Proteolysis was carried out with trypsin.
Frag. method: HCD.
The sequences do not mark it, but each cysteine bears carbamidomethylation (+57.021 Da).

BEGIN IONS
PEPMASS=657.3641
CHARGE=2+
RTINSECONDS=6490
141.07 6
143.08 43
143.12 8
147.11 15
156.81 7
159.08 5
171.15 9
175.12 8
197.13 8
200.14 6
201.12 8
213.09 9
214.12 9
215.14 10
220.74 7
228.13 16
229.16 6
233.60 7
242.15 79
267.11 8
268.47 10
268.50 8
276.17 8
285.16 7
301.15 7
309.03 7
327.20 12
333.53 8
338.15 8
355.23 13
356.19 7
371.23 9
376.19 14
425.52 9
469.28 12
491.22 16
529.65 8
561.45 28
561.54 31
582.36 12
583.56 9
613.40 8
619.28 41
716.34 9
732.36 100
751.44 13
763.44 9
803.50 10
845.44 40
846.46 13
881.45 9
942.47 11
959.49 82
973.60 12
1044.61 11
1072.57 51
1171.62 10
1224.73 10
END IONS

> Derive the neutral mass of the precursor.
1312.714 Da, which is the difference m/z − 1.00728 multiplied by 2.

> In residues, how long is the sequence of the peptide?
11 residues in total.

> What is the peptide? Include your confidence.
(carb)-VVLNILQDSNR [0.99]

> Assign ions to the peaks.
143.08,b1+
175.12,y1+
228.13,internal LN
242.15,b2+
327.20,internal VLN
355.23,b3+
376.19,y3+
469.28,b4+
491.22,y4+
582.36,b5+
619.28,y5+
732.36,y6+
845.44,y7+
942.47,y8-NH3+
959.49,y8+
1072.57,y9+
1171.62,y10+

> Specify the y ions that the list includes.
y1, y3, y4, y5, y6, y7, y8, y9 and y10.